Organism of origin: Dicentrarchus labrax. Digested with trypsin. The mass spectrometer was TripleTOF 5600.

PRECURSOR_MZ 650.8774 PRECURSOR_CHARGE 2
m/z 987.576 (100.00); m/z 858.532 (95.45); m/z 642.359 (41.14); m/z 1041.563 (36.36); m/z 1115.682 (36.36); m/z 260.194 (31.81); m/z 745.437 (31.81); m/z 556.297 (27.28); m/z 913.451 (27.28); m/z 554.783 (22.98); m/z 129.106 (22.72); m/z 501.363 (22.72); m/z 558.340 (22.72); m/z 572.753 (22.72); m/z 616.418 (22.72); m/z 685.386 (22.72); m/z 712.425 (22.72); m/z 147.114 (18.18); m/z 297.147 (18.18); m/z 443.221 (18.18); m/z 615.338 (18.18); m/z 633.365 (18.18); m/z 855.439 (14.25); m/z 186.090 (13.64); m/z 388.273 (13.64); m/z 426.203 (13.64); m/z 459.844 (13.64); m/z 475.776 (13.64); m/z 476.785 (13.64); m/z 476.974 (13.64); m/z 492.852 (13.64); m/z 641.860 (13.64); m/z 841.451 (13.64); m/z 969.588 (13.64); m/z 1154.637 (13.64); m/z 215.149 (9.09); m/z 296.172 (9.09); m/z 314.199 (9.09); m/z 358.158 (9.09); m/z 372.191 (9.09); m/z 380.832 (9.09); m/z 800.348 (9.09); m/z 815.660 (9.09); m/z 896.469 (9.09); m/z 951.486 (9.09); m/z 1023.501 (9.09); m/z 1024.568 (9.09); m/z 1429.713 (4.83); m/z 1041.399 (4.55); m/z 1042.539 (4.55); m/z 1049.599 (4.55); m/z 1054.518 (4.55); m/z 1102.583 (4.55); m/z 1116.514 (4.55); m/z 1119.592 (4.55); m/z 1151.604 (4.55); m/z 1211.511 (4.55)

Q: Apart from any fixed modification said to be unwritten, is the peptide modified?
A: None.

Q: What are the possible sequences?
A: ANKEIEDLKIK
Probability: 99%

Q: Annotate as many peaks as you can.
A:
| m/z | ion |
|---|---|
| 147.11 | y1 |
| 186.09 | b2 |
| 260.19 | y2 |
| 296.17 | b3-H2O |
| 372.19 | internal-NKE |
| 426.20 | b4-NH3 |
| 443.22 | b4 |
| 558.34 | y9²⁺ |
| 641.86 | precursor-H2O²⁺ |
| 642.36 | precursor-NH3²⁺ |
| 745.44 | y6 |
| 858.53 | y7 |
| 913.45 | b8 |
| 987.58 | y8 |
| 1041.56 | b9 |
| 1115.68 | y9 |
| 1154.64 | b10 |

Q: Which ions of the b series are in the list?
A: b2, b4, b8, b9 and b10.

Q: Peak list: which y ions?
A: y1, y2, y6, y7, y8 and y9.

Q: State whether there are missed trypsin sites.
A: The chain stayed uncut after K3 and K9, which makes 2.

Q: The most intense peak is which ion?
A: m/z 987.576 = y8; the last 8 residues (EIEDLKIK), charge 1+.